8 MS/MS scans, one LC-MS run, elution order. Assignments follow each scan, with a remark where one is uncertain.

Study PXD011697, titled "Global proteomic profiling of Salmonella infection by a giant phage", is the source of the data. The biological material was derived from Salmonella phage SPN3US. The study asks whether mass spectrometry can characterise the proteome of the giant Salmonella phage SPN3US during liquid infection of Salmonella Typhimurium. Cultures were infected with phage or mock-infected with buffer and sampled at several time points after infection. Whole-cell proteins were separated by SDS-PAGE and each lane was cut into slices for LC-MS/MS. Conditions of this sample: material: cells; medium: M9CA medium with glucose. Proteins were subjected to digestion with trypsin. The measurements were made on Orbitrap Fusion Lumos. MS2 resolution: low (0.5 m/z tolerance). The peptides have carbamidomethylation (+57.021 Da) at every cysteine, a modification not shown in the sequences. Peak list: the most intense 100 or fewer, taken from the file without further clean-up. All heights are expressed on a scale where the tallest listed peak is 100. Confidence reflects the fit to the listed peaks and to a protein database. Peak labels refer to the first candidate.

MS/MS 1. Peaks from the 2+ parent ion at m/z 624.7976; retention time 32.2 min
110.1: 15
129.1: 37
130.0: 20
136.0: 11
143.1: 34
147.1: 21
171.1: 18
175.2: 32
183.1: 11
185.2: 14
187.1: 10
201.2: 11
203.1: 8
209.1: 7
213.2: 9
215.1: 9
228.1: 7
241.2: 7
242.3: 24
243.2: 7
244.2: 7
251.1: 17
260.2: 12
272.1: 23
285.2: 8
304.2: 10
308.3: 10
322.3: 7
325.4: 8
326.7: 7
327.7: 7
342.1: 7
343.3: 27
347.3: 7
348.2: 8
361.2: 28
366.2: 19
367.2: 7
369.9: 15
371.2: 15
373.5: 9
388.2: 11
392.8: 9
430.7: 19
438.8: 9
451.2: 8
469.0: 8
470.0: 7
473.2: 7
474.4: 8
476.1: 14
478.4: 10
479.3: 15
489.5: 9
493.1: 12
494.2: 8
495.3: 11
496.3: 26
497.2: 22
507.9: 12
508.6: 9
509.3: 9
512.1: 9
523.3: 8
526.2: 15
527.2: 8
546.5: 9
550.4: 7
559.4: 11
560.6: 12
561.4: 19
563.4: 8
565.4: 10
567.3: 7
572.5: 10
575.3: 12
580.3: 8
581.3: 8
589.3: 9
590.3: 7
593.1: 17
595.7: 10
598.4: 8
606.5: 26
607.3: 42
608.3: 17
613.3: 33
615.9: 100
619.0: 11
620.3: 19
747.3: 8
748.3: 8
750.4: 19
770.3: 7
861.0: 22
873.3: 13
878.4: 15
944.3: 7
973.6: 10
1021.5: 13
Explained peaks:
ion	m/z
y1	175.2
y3	361.2
y4	476.1
y5	613.3
y6	750.4
y7	878.4
y8++	489.5
y10++	546.5
b2	215.1
b3	272.1
b4	371.2
a2	187.1
a3	244.2
a4 or y3-H2O	343.3
prec-H2O++	615.9
imm(H)	110.1
Shortlist: {"[Delta:H(2)C(2)]-MGGVQHHDSVR": "good"}
Modifications: an acetaldehyde adduct on the N-terminus | Precursor error: -1.8 ppm | Bonds covered: 9 of 10 | Residues the ladder does not order: S9-V10

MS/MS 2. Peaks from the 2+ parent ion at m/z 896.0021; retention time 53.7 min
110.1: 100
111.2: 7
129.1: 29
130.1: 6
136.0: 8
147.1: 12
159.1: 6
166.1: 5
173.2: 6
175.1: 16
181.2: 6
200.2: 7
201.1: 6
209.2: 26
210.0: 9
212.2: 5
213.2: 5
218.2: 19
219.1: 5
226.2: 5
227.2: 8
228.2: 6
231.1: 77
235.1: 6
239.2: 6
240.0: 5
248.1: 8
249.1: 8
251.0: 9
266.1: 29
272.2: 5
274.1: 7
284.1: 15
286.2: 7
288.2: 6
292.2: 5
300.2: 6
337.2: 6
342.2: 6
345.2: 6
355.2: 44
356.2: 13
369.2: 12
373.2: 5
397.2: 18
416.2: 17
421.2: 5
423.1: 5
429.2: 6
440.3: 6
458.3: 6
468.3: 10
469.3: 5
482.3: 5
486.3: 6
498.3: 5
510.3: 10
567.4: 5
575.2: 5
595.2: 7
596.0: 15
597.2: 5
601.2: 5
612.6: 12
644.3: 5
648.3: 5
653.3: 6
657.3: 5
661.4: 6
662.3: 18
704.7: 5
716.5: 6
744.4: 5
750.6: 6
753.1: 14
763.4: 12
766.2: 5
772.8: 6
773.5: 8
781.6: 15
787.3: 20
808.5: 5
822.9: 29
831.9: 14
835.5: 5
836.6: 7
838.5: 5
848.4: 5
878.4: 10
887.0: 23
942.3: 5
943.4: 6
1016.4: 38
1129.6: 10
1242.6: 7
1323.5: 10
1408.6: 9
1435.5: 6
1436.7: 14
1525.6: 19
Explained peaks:
ion	m/z
y1	147.1
y2	218.2
y3	355.2
y4	468.3
y5	567.4
y8	848.4
y14++	753.1
b3	286.2
b4	373.2
b5	486.3
b6	601.2
b9	942.3
b12++	612.6
y1-H2O	129.1
y2-H2O	200.2
y3-H2O	337.2
a4	345.2
a5	458.3
imm(H)	110.1
y3 13C	356.2
Shortlist: {"LGDSIDGQRPLAVIHAK selected as M+1": "good"}
Modifications: none | Bonds covered: 10 of 16 | Residues the ladder does not order: L1-D3, G7-R9, P10-A12

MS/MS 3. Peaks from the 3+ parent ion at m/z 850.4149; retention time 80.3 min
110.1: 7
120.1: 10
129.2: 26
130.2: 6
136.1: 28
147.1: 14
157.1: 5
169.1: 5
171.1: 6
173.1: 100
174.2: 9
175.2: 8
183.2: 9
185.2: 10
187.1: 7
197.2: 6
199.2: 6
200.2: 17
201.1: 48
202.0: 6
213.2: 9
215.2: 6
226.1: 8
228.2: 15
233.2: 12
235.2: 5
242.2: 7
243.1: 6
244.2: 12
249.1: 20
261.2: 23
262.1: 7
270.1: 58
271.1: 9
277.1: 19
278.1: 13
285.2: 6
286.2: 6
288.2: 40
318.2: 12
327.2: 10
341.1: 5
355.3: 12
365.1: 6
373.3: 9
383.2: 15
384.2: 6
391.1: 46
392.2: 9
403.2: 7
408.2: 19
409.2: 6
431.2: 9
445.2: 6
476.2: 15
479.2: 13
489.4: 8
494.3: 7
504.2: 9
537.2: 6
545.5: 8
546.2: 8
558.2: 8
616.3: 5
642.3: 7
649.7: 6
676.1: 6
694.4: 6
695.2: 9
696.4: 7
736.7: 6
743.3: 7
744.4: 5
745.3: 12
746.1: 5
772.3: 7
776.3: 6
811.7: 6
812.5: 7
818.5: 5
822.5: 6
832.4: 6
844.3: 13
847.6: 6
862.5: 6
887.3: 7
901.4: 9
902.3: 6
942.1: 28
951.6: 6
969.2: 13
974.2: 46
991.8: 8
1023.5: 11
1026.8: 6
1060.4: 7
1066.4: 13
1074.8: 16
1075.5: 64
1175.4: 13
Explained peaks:
ion	m/z
y1	147.1
y2	261.2
y3	408.2
y4	479.2
y5	642.3
y6	743.3
y8	901.4
y14++	847.6
y16++	969.2
y18++	1075.5
y20++	1175.4
b2	201.1
b3	288.2
y1-H2O	129.2
y2-NH3	244.2
b2-H2O	183.2
b3-H2O	270.1
b4-H2O	383.2
a2	173.1
a4	373.3
imm(F)	120.1
imm(Y)	136.1
y3 13C	409.2
y8 13C	902.3
Shortlist: {"SISIPDQDRFW[Dioxidation]LSAGTTYAFNK": "fair"}

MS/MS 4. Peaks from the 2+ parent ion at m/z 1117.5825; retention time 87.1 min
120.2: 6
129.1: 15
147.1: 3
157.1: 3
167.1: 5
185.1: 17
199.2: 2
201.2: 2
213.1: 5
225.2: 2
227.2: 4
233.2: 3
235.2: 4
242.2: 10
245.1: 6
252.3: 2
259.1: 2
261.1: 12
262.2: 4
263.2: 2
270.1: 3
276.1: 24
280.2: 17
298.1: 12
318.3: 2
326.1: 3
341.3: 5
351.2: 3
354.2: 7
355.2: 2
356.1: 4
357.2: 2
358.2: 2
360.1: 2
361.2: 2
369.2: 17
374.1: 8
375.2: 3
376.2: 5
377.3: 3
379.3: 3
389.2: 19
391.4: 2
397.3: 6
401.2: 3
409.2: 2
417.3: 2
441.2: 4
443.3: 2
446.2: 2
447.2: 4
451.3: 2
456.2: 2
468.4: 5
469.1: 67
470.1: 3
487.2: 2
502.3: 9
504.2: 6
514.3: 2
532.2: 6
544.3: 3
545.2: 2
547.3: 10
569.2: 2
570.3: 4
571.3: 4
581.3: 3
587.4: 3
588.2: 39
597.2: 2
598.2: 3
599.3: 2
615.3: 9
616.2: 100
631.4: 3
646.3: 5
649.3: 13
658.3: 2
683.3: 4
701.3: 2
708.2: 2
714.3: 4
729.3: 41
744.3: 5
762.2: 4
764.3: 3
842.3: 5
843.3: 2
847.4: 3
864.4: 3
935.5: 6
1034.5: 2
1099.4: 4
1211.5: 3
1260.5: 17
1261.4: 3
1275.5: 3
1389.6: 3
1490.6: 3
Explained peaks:
ion	m/z
y1	147.1
y2	276.1
y5	547.3
y6	646.3
y7	864.4
y8	935.5
y9	1034.5
y11	1260.5
y12	1389.6
y13	1490.6
b2	213.1
b4	397.3
b6	581.3
b7	744.3
y1-H2O	129.1
y2-NH3	259.1
y3-NH3	360.1
y7-NH3	847.4
b4-H2O	379.3
a2	185.1
a4	369.2
y11 13C	1261.4
Shortlist: {"VIPSIAYTEPEVAW[Dioxidation]VGLTEK": "tentative"}

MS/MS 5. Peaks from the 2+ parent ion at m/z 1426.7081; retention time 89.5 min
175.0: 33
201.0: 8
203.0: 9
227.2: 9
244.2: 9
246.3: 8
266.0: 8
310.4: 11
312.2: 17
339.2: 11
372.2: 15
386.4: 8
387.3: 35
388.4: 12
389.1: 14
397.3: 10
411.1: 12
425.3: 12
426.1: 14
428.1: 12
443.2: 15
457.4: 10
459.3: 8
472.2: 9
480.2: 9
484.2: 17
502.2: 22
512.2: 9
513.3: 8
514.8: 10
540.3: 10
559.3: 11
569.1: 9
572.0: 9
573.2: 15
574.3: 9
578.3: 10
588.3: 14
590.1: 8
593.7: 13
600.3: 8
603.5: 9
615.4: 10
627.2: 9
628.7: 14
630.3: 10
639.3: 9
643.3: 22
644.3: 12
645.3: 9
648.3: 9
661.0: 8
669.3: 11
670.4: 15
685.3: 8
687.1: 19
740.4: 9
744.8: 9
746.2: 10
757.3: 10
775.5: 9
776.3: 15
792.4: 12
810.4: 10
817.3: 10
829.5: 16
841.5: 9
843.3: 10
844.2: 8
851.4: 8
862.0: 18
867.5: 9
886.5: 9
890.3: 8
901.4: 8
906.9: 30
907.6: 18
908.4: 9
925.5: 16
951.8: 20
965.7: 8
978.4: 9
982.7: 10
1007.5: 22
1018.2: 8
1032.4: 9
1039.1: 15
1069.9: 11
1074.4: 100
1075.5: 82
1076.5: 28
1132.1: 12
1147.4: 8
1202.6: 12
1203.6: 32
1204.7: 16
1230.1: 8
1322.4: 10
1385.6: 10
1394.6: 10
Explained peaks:
ion	m/z
y1	175.0
y3	387.3
y4	502.2
y5	615.4
y10	1074.4
y11	1202.6
b4	443.2
b6	687.1
y4-H2O	484.2
b3-H2O	312.2
b4-H2O	425.3
b5-H2O	540.3
b6-H2O	669.3
b7-H2O	740.4
y3 13C	388.4
y10 13C	1075.5
Shortlist: {"ESLLDEAQGADCLM[Oxidation]VKPAGAYLDVLR selected as M+2": "good"}
Modifications: oxidation on M14 | Bonds covered: 8 of 25 | Residues the ladder does not order: E1-L4, D5-E6, A7-V15, P17-Y21, V24-L25

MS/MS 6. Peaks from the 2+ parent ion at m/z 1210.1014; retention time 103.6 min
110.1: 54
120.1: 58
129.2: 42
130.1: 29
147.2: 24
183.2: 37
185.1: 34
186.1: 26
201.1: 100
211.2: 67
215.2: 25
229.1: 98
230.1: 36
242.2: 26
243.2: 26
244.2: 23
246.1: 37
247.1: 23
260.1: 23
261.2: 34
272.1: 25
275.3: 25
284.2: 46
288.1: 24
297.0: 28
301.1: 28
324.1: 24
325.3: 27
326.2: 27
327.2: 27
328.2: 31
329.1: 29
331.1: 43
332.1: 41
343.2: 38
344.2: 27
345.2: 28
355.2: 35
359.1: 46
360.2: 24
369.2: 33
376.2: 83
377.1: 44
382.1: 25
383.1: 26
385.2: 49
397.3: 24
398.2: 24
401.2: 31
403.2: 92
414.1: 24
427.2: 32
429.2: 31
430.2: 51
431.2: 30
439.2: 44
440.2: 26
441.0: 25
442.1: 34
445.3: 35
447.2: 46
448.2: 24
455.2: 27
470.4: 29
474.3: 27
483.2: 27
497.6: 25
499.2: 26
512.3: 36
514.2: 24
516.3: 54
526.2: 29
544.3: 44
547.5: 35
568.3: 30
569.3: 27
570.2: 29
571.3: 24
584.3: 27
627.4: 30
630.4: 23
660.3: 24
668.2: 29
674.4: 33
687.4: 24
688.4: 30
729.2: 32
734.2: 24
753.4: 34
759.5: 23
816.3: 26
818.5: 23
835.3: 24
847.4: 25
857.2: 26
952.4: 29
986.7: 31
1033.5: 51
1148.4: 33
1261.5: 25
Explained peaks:
ion	m/z
y1	147.2
y2	246.1
y3	359.1
y4	430.2
y6	687.4
y7	816.3
b2	229.1
b3	376.2
b4	447.2
b5	544.3
y1-H2O	129.2
b2-H2O	211.2
b4-H2O	429.2
b5-H2O	526.2
a2	201.1
a5	516.3
imm(F)	120.1
Shortlist: {"DIFAPLIDENAWSEEEQAIVK selected as M+2": "fair", "DIFAPLIDEHAYSEEEKSVVK": "speculative"}

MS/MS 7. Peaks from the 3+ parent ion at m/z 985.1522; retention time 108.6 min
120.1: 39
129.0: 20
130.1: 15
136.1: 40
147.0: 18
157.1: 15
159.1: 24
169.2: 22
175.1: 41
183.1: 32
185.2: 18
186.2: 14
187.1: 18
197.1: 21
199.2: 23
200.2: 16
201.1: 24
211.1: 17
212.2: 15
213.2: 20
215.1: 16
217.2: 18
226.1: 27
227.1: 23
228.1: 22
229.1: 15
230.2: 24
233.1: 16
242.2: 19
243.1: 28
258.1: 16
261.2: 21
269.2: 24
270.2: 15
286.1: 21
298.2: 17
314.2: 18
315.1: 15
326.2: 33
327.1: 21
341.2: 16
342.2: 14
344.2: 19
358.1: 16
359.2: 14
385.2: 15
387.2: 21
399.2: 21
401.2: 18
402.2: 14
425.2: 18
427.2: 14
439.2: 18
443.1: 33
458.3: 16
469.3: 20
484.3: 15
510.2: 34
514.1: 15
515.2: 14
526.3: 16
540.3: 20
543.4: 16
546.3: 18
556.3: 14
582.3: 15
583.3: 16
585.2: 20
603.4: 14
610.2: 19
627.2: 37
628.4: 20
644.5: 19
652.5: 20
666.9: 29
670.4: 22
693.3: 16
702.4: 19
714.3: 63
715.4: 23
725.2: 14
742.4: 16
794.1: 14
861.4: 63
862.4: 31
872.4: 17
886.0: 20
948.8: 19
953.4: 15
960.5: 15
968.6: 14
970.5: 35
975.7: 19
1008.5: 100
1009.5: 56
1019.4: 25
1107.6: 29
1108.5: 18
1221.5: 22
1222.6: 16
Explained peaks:
ion	m/z
y1	175.1
y3	401.2
y5	627.2
y6	714.3
y7	861.4
y8	1008.5
y9	1107.6
y10	1221.5
b2	269.2
b3	326.2
b4	439.2
b6	610.2
b7	725.2
b8	872.4
b9	1019.4
b9++	510.2
b12++	666.9
b13++	702.4
y1-H2O	157.1
a6	582.3
imm(F)	120.1
y5 13C	628.4
y6 13C	715.4
y7 13C	862.4
y8 13C	1009.5
y9 13C	1108.5
y10 13C	1222.6
Shortlist: {"MHGLGNDFM[Oxidation]VVDAVTQNVFFSPELIR selected as M+1": "firm"}
Modifications: oxidation on M9 | Bonds covered: 17 of 25 | Residues the ladder does not order: M1-H2, G5-N6, V10-D12, V14-Q16, P22-E23

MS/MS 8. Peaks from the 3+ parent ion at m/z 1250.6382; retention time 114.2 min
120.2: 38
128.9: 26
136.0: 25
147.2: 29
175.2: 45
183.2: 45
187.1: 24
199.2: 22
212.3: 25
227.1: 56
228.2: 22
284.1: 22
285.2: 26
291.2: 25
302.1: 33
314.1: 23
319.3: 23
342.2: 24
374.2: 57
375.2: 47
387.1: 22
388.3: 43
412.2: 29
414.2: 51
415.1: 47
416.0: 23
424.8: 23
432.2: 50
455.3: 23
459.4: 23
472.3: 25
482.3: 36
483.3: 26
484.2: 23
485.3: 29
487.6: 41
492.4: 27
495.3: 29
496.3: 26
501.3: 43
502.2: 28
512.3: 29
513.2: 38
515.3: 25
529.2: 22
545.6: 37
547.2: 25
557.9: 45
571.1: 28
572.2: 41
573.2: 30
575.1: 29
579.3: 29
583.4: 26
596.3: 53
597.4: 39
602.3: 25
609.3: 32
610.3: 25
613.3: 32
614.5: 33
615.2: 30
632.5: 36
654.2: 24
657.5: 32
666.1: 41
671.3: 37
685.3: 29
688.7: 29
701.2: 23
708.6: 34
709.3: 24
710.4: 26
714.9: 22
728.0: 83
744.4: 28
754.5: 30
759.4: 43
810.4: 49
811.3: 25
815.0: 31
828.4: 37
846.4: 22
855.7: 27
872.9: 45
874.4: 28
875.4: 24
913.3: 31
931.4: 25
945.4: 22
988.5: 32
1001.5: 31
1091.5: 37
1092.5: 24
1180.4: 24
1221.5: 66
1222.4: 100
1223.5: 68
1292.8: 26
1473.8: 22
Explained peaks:
ion	m/z
y1	175.2
y3	387.1
y5	614.5
y7	828.4
y12++	728.0
b2	187.1
b4	472.3
b9++	583.4
b12++	759.4
Shortlist: {"GEREIQHWESQHPVERPVTQAIQWLTRAPDR": "tentative", "VANDQ[Deamidated]SIDLVVDANTVAYNSSDVKDITADVLKQVK selected as M+1": "speculative", "VAN[Deamidated]DQSIDLVVDANTVAYNSSDVKDITADVLKQVK selected as M+1": "speculative"}